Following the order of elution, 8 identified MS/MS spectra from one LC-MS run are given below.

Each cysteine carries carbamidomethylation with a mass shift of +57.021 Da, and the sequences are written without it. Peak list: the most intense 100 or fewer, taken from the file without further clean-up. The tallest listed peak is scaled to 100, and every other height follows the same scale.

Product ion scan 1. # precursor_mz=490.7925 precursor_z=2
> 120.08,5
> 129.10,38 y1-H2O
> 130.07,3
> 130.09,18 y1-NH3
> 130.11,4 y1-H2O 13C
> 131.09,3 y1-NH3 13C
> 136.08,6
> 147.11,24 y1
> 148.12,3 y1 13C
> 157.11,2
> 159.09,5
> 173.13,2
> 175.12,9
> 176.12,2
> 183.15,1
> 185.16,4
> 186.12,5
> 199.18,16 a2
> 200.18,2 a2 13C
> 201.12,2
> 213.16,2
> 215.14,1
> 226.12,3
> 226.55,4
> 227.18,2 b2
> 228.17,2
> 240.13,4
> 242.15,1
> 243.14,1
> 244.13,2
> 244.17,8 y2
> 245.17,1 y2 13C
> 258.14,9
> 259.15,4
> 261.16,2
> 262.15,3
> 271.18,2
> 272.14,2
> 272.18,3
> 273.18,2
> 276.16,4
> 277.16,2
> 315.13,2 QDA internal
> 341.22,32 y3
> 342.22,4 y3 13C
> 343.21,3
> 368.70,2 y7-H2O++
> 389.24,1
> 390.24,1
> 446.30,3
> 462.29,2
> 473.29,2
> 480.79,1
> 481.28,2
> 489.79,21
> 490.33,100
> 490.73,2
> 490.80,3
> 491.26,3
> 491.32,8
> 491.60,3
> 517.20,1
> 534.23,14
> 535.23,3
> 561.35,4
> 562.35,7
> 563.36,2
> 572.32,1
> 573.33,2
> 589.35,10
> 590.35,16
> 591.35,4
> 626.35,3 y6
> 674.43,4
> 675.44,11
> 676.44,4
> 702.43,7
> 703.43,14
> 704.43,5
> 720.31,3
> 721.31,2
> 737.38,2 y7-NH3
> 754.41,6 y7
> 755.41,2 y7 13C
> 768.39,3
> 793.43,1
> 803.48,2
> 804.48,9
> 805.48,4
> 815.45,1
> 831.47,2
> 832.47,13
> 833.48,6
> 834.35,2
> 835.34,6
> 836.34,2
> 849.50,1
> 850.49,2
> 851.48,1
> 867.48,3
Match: IIQDAVPPK - 0.99
Theoretical neutral mass: 979.5702 Da; Observed mass: 979.570 Da
Probable co-eluting peptide: RIYGVLEK [z=2] - 276.16: y2; 389.24: y3; 589.35: b5; 702.43: b6; 831.47: b7

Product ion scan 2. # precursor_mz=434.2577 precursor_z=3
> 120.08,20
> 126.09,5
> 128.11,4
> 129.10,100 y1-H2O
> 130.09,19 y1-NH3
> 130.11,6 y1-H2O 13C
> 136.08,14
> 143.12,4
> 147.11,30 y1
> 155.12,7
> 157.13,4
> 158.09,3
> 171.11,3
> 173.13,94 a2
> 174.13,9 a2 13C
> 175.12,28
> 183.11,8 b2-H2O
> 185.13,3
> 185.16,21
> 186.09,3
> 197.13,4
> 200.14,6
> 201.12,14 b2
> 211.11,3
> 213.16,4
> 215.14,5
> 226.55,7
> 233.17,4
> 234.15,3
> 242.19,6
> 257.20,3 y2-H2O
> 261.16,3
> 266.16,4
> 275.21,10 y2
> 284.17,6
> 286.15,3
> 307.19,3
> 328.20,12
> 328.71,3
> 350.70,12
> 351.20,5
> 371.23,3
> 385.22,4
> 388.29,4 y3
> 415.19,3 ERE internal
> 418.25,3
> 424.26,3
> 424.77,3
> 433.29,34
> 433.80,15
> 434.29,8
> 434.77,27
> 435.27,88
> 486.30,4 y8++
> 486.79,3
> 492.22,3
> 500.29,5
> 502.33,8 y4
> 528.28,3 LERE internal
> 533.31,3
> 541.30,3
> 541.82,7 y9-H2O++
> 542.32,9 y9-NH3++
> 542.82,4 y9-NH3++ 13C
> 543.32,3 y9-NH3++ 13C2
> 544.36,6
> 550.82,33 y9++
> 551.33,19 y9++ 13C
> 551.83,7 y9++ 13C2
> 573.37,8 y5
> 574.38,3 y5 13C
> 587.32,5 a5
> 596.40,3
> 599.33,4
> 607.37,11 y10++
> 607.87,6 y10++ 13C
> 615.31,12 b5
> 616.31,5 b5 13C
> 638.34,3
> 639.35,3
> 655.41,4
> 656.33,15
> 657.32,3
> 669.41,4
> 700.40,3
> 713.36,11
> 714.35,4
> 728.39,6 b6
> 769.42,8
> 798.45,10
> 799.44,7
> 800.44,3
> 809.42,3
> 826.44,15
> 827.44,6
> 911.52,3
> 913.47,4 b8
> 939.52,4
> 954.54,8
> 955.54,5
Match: SLERELANLKK - 0.99
Theoretical neutral mass: 1299.7510 Da; Observed mass: 1299.751 Da

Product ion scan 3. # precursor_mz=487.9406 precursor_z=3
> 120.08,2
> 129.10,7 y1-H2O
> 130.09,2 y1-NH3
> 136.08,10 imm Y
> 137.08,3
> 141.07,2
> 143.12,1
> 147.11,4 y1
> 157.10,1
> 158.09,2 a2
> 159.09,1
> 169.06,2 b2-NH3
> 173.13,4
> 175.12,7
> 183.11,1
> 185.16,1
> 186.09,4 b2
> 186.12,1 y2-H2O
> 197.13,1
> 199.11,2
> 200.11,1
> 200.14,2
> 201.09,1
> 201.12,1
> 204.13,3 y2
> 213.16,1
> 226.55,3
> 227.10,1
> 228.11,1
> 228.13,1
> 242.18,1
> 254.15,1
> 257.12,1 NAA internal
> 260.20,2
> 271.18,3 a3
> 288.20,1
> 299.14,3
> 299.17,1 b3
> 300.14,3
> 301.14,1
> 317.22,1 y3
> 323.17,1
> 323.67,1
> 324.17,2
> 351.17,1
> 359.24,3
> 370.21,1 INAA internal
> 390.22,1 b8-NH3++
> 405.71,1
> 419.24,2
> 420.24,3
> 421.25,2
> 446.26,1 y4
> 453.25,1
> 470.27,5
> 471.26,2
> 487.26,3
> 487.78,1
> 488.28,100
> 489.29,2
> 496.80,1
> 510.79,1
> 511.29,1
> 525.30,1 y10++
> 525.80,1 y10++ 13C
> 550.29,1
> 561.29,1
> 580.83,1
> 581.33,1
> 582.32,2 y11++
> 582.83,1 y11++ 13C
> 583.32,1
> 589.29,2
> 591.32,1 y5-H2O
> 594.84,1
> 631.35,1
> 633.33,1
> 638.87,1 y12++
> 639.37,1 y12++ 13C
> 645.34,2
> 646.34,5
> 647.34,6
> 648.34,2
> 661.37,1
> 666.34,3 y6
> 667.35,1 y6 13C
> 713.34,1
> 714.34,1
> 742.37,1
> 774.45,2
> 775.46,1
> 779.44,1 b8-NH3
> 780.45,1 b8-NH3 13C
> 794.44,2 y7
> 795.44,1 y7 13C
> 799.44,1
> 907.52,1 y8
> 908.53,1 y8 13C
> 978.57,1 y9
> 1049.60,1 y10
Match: ANINAALKGYEIGK - 0.99
Theoretical neutral mass: 1460.7987 Da; Observed mass: 1460.800 Da

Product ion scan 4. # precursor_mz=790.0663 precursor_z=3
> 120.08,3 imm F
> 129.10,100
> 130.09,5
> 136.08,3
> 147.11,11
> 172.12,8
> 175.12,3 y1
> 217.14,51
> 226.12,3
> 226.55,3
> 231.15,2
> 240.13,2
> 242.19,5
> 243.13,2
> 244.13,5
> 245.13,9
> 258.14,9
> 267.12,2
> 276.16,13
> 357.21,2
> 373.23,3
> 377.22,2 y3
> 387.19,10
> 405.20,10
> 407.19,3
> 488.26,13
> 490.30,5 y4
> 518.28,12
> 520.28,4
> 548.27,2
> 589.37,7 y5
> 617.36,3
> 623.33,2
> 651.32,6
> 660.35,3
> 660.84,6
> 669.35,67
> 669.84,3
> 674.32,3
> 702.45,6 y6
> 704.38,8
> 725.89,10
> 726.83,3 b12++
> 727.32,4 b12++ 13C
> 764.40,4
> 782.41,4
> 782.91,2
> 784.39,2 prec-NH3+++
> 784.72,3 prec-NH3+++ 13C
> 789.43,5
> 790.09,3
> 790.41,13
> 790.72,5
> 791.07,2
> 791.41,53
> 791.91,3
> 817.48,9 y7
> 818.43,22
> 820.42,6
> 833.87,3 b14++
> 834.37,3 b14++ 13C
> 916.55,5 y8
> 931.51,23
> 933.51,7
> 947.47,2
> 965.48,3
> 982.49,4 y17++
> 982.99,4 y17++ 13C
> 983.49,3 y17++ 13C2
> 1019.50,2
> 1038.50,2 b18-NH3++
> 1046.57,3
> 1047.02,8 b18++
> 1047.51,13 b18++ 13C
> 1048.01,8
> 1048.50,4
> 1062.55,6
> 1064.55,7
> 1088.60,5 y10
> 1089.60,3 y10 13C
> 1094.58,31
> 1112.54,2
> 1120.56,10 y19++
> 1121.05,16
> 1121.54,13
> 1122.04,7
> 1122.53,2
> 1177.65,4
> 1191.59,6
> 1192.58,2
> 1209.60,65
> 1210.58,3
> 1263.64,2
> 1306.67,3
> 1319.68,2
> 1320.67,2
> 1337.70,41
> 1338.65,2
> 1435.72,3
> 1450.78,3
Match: KFEAEREEFNGDVDIVLTTR - 0.90
Theoretical neutral mass: 2367.1707 Da; Observed mass: 2367.177 Da

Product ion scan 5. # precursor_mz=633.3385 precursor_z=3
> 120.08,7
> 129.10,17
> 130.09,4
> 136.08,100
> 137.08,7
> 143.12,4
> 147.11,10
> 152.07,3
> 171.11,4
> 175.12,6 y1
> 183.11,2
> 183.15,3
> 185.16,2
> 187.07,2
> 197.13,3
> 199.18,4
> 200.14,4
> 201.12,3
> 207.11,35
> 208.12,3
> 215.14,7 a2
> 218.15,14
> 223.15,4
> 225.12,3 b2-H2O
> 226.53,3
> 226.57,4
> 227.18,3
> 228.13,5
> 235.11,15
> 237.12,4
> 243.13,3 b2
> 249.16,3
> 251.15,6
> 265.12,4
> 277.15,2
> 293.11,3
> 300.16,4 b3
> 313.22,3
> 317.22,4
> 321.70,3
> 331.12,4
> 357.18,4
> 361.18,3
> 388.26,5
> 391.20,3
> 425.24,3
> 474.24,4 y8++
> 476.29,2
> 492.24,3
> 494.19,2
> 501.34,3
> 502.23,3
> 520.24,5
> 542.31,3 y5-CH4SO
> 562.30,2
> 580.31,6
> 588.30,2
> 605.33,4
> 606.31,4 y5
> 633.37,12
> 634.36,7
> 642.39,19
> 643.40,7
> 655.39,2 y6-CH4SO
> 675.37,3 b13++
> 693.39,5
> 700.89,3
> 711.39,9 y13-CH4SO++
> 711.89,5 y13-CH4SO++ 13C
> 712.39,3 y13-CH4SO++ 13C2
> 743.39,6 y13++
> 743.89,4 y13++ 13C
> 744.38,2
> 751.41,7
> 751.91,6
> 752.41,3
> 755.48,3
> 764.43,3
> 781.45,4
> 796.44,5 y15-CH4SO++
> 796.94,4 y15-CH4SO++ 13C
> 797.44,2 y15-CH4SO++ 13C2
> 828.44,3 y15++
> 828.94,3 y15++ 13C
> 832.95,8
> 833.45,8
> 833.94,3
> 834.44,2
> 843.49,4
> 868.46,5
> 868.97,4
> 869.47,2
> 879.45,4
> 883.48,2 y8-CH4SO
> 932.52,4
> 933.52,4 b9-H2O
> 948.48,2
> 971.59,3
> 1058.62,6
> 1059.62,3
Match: ELGLPARDVPMIGM[Oxidation]INR - 0.90
Theoretical neutral mass: 1896.9914 Da; Observed mass: 1896.994 Da

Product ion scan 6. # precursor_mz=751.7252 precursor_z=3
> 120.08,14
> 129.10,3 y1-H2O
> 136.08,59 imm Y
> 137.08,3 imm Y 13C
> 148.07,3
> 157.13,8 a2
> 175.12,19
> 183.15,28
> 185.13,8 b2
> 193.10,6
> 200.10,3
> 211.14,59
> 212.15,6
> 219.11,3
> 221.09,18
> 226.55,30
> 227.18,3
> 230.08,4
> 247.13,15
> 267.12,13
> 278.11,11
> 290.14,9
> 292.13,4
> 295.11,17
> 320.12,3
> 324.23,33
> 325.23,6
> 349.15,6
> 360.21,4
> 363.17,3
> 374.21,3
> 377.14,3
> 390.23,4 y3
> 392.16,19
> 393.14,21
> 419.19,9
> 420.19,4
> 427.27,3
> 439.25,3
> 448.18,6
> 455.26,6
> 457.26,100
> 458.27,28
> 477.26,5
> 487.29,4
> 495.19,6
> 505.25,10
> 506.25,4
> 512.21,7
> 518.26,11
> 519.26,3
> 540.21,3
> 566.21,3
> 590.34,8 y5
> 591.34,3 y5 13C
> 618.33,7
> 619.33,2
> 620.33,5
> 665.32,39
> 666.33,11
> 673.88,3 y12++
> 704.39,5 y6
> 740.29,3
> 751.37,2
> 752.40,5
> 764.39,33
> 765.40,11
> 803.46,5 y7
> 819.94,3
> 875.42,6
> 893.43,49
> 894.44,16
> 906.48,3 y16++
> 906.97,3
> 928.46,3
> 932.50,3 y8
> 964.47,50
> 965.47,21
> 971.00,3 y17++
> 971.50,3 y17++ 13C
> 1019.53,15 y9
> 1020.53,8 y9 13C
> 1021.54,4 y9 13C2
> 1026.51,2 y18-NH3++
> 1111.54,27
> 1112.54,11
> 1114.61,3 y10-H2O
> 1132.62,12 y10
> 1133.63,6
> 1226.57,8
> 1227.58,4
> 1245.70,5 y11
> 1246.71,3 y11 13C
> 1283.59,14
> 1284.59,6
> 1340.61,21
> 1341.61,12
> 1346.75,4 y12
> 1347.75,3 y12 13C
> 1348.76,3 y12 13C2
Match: LAQESSYQTLLSEVNSLKDK - 0.99
Theoretical neutral mass: 2252.1536 Da; Observed mass: 2252.154 Da
Probable co-eluting peptide: YGGDFAEVFVEDR [z=2] - 175.12: y1; 221.09: b2; 278.11: b3; 290.14: y2; 393.14: b4; 419.19: y3; 518.26: y4; 540.21: b5; 665.32: y5; 740.29: b7; 764.39: y6; 893.43: y7; 964.47: y8; 1111.54: y9; 1226.57: y10; 1283.59: y11; 1340.61: y12

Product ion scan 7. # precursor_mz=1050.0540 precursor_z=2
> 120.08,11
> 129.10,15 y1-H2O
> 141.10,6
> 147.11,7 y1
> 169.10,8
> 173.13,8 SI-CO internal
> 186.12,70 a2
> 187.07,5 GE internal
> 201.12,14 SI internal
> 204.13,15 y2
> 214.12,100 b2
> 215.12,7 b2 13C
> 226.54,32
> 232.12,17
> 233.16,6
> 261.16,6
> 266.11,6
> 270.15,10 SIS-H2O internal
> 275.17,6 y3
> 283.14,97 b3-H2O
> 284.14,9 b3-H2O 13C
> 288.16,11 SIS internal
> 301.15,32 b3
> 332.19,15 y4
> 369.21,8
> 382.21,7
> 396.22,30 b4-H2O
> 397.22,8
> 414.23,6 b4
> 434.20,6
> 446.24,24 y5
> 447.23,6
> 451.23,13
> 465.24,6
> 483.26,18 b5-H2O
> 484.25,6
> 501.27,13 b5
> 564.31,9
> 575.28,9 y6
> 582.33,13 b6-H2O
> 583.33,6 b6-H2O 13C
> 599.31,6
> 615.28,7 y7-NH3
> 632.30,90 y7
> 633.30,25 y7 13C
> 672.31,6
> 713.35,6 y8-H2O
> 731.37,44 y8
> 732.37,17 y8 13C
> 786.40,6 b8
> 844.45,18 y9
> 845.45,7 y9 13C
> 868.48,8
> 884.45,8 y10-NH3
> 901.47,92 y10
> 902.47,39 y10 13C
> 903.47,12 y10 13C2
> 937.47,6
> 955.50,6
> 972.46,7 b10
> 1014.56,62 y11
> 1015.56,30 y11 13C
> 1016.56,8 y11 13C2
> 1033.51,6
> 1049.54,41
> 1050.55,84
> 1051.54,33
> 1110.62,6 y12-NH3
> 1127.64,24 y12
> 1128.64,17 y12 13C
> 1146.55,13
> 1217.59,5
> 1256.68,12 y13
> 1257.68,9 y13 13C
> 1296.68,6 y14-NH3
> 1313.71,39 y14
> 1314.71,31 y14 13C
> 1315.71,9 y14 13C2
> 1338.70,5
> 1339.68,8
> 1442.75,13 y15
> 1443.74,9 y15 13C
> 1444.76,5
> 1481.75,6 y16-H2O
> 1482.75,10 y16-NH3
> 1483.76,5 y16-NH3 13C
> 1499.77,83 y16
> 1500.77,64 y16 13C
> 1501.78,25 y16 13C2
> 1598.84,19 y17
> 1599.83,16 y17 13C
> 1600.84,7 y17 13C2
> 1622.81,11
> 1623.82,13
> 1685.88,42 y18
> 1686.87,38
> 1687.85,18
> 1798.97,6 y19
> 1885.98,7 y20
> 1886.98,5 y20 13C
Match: NVSISVGEGEILGLVGENGAGK - 0.99
Theoretical neutral mass: 2098.0906 Da; Observed mass: 2098.093 Da

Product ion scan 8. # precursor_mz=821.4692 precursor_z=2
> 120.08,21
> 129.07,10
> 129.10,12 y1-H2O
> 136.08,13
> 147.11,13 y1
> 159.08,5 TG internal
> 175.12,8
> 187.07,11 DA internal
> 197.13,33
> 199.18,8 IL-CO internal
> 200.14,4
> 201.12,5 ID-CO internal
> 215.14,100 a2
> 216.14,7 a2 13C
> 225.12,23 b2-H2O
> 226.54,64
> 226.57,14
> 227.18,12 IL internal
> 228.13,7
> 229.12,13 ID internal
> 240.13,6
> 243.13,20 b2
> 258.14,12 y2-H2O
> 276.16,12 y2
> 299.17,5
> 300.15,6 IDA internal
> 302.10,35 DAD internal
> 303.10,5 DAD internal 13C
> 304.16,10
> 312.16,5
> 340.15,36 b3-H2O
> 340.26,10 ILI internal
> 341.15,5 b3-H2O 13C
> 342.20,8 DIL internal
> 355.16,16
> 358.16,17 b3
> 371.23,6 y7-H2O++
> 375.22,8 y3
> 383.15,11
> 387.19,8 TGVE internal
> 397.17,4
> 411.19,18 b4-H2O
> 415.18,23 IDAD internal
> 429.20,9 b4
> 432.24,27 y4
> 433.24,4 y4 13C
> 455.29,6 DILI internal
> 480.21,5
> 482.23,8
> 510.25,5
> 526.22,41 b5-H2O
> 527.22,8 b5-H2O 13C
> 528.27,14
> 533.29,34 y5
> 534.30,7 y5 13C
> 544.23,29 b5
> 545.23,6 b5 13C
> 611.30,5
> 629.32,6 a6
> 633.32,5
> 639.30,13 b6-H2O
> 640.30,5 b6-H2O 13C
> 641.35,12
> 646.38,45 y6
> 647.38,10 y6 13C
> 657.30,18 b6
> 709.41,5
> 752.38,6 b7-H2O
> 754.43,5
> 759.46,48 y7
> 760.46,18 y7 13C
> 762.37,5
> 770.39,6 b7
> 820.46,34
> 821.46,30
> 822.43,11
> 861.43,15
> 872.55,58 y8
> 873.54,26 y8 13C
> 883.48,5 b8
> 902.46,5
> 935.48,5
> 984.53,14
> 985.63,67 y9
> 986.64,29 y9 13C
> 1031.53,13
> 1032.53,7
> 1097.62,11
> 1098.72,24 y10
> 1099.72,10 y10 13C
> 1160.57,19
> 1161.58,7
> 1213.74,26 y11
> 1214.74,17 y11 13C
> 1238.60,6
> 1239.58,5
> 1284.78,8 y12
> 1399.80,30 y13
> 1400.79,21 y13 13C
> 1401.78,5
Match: EIDADILIILTGVEK - 0.99
Theoretical neutral mass: 1640.9237 Da; Observed mass: 1640.924 Da

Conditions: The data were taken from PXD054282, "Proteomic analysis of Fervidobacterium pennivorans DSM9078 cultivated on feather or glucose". organism=Fervidobacterium pennivorans DSM 9078. Proteins were extracted by bead-beating, briefly run into SDS-PAGE as a single band, alkylated and digested with trypsin. Peptides were analysed on an Orbitrap Exploris 480 in data-dependent mode and quantified by spectral counting. The sample: strain: DSM 9078; genome: CP003260. Protease used: trypsin. These spectra were measured on Orbitrap Exploris 480.